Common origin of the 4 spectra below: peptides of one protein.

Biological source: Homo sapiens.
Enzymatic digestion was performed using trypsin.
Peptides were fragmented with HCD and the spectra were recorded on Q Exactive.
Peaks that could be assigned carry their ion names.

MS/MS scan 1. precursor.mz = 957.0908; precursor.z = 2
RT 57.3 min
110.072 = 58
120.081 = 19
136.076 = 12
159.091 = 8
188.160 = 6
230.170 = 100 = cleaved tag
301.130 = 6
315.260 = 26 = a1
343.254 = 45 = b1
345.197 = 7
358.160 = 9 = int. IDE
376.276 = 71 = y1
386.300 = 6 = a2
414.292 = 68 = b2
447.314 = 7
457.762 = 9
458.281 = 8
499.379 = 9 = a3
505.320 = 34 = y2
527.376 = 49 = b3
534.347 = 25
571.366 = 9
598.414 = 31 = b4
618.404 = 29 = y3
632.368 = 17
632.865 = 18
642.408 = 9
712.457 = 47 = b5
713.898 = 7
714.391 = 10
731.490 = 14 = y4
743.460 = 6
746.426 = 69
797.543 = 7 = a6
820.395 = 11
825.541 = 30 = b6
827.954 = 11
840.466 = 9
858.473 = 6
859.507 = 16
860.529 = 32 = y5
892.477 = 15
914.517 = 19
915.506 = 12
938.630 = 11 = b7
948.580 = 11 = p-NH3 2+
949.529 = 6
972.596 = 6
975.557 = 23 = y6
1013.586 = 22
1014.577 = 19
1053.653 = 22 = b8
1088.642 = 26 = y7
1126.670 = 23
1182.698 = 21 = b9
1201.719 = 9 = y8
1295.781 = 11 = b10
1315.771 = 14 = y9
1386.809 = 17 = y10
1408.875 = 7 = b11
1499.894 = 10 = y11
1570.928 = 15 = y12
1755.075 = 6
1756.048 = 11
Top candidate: [TMT6plex]-IAIANIIDEIIEK[TMT6plex]
Reliability: 0.99
Also possible: nothing close

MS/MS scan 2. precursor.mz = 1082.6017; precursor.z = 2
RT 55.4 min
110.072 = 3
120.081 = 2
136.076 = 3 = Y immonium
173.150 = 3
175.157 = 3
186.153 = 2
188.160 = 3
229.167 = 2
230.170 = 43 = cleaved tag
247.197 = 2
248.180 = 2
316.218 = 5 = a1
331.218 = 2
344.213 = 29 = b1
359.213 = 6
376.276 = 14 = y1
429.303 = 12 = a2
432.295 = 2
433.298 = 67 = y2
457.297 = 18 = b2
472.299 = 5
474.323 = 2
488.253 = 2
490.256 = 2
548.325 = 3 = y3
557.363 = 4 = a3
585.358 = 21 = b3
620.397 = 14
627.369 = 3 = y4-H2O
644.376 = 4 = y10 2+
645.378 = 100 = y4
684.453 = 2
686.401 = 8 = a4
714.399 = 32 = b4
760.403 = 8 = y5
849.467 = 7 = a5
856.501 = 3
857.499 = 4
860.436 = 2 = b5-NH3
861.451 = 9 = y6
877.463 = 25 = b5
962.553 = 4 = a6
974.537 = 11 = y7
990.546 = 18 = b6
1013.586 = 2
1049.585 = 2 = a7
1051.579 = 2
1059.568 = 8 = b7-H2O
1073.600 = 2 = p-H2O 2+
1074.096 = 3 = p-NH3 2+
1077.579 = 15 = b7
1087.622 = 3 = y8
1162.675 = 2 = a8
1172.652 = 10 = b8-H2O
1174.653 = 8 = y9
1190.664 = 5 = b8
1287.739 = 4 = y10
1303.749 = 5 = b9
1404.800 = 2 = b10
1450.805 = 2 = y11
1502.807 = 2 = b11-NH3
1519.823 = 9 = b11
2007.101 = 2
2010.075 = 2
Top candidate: [TMT6plex]-NIQEYLSILTDPDGK[TMT6plex]
Reliability: 0.99
Also possible: nothing close

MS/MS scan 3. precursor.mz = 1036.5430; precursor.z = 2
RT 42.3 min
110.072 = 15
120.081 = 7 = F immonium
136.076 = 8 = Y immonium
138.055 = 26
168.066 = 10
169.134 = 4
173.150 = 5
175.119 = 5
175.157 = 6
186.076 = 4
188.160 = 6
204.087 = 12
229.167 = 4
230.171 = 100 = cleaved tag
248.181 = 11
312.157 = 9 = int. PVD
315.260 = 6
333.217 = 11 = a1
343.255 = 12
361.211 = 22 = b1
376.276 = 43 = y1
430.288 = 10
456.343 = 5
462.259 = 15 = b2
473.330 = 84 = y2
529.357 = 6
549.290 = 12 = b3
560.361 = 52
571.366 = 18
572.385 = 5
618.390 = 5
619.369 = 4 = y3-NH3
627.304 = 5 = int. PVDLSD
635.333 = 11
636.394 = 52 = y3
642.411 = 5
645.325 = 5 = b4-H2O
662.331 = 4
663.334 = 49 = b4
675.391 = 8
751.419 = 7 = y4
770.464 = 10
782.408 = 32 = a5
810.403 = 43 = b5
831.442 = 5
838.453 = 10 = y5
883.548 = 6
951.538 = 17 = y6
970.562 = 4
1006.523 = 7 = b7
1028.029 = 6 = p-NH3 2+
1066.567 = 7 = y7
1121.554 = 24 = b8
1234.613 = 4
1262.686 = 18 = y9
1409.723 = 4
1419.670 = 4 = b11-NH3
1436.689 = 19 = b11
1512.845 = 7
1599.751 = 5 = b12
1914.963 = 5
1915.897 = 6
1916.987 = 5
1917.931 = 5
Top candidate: [TMT6plex]-MTSNFPVDLSDYPK[TMT6plex]
Reliability: 0.99
Also possible: nothing close

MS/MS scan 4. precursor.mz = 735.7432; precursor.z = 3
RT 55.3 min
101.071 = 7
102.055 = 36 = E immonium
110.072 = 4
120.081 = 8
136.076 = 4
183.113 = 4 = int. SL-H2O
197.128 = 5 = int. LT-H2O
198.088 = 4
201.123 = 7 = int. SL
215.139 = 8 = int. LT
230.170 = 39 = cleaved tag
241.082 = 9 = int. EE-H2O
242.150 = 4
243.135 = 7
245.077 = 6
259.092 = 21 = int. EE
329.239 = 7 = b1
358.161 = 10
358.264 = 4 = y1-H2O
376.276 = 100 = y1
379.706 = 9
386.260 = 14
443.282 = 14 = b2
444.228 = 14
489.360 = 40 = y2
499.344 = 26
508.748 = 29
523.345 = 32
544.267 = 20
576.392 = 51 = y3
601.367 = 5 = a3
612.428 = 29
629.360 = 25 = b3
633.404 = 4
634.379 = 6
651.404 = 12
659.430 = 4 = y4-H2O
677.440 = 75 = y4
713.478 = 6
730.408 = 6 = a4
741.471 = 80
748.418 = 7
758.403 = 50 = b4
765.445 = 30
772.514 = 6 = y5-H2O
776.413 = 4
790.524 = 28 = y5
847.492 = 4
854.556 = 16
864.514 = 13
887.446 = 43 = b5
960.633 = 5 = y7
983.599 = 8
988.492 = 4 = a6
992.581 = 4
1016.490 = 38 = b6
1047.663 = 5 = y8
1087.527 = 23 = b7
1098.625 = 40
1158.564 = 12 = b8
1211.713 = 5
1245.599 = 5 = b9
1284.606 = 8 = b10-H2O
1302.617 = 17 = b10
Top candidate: [TMT6plex]-VNWEEEAASGLLTSLK[TMT6plex]
Reliability: 0.99
Also possible: nothing close

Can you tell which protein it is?
Apolipoprotein B-100 (APOB, P04114).